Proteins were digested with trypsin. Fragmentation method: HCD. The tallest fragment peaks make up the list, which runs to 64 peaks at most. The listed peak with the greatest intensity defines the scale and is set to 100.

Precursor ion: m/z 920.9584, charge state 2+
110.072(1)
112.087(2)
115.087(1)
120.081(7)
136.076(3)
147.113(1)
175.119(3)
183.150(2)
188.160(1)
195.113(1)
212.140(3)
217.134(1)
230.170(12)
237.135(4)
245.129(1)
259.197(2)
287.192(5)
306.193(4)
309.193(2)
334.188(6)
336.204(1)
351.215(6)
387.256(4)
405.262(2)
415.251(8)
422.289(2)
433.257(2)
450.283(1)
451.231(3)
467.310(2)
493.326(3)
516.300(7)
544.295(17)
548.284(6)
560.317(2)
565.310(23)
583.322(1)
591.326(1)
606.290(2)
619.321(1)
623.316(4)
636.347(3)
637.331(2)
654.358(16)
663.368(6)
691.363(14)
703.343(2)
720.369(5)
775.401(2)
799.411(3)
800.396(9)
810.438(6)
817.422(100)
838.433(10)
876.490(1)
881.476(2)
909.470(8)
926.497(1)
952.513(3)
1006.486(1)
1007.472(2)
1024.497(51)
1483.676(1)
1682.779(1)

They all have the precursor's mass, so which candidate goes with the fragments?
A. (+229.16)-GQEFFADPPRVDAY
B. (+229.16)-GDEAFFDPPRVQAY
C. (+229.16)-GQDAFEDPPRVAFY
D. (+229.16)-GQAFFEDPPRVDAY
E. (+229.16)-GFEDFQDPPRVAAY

A ((+229.16)-GQEFFADPPRVDAY). Counting the matched b and y ions gives 10 for A, 2 for B, 2 for C, 7 for D and 1 for E.

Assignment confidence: 99%
Assignments:
112.087  R-NH3 immonium
120.081  F immonium
136.076  Y immonium
195.113  int. PP
230.170  tag ion
259.197  a1
287.192  b1
351.215  int. PPR
387.256  a2
415.251  b2
450.283  int. PPRV
516.300  a3
544.295  b3
565.310  int. PPRVD
606.290  y5-NH3
623.316  y5
636.347  int. PPRVDA
663.368  a4
691.363  b4
703.343  y6-NH3
720.369  y6
799.411  y7-H2O
800.396  y7-NH3
810.438  a5
817.422  y7
838.433  b5
881.476  a6
909.470  b6
1006.486  b7-H2O
1007.472  b7-NH3
1024.497  b7